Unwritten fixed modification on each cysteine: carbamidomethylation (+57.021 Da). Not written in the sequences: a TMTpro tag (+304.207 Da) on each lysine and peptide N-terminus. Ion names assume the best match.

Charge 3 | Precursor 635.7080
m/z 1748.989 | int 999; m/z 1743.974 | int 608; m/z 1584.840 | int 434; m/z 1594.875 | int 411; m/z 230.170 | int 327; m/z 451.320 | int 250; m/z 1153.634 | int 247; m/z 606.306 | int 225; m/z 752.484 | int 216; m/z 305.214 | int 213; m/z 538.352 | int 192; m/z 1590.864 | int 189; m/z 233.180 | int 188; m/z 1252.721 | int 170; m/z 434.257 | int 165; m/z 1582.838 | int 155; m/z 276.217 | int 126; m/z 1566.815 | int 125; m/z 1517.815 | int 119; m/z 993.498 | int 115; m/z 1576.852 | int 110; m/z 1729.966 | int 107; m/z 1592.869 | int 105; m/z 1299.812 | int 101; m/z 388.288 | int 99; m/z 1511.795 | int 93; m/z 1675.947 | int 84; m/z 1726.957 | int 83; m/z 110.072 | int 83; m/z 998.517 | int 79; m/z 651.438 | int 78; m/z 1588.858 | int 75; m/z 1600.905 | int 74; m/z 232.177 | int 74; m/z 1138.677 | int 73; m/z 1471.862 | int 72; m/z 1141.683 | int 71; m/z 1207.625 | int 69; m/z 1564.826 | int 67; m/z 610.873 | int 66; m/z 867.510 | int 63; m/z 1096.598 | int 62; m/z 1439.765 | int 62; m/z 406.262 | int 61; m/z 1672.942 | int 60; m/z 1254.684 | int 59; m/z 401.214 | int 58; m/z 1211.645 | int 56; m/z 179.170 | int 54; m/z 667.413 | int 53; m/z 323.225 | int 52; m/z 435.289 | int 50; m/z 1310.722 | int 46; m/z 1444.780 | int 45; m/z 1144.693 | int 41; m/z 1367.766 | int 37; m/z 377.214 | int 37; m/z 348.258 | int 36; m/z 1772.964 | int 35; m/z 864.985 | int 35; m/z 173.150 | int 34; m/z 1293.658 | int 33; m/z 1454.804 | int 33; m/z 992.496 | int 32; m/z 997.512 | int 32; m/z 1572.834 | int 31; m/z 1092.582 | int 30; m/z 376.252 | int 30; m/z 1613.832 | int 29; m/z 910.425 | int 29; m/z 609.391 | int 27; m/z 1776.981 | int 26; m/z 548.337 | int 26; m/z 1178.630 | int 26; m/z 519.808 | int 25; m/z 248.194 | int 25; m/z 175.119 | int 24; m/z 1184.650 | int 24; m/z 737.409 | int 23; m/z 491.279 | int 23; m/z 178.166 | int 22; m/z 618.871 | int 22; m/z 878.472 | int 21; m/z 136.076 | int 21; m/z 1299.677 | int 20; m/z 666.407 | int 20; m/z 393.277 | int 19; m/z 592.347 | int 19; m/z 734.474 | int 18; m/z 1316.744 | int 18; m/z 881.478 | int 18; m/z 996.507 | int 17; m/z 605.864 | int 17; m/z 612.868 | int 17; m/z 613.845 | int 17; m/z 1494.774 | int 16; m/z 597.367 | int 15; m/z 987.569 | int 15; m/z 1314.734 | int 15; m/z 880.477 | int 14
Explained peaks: y1 at 451.320, b5 at 1153.634, b3 at 606.306, y4 at 752.484, intact tag at 305.214, y2 at 538.352, b1 at 434.257, y6 at 1299.812, y3 at 651.438, y8 at 1471.862, y5 at 867.510, a1 at 406.262, b6 at 1254.684, b7 at 1367.766, b8 at 1454.804, b4^2+ at 519.808, b2 at 491.279, y4-H2O at 734.474
Ranking:
#1 EGDKN[Deamidated]TLSK (0.99)
Calculated mass: 1904.1036 Da | Intensity explained: 23% | Backbone bonds with an ion: 8 of 8 | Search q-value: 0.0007 | From protein: Protein S100 (S100A6, A0A9F2NIU9) | Order not fixed by the main ion series: none

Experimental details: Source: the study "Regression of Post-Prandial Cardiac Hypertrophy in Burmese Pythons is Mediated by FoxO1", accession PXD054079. The sample derives from Python bivittatus. The sample: material: heart ventricle tissue; mixed: pooled feeding timepoints (TMT multiplex). The sample was digested using trypsin. Instrument = Q Exactive HF-X. Multiply charged fragments may be listed at their singly charged m/z, since the data were charge-deconvoluted.